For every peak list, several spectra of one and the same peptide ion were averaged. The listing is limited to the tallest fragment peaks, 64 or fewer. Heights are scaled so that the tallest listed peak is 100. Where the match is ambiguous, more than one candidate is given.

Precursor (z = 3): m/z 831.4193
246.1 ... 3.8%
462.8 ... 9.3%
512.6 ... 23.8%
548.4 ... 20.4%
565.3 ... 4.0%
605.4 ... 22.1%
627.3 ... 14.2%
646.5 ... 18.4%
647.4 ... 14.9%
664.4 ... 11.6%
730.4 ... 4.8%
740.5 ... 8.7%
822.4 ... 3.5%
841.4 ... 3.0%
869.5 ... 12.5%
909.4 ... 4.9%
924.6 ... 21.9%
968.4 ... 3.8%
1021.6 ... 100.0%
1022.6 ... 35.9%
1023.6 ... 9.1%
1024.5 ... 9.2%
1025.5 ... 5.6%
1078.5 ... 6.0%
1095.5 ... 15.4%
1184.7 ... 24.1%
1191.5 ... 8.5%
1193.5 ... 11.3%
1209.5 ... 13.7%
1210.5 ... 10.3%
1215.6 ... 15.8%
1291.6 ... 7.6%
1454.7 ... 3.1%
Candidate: QLGHEVTGSDANVYPPMSTLL[Label:13C(6)]EK
Reliability: 0.90
Calculated mass: 2491.2360 Da | Intensity explained: 75% | Organism: Escherichia coli
Labelled peaks: [(462.8, "y8²⁺"), (512.6, "b10²⁺"), (548.4, "b11²⁺ or b5-NH3"), (565.3, "b5"), (605.4, "b12²⁺"), (664.4, "b6"), (822.4, "b8"), (909.4, "b9"), (924.6, "y8"), (1021.6, "y9"), (1022.6, "y9 13C"), (1024.5, "b10"), (1025.5, "b10 13C"), (1078.5, "b11-NH3"), (1095.5, "b11"), (1184.7, "y10"), (1191.5, "b12-H2O"), (1209.5, "b12"), (1210.5, "b12 13C"), (1291.6, "b13-NH3"), (1454.7, "b14-NH3")]

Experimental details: The sample derives from Escherichia coli. Peptide fragmentation: HCD. The fragment scans are low resolution (about ±0.5 m/z).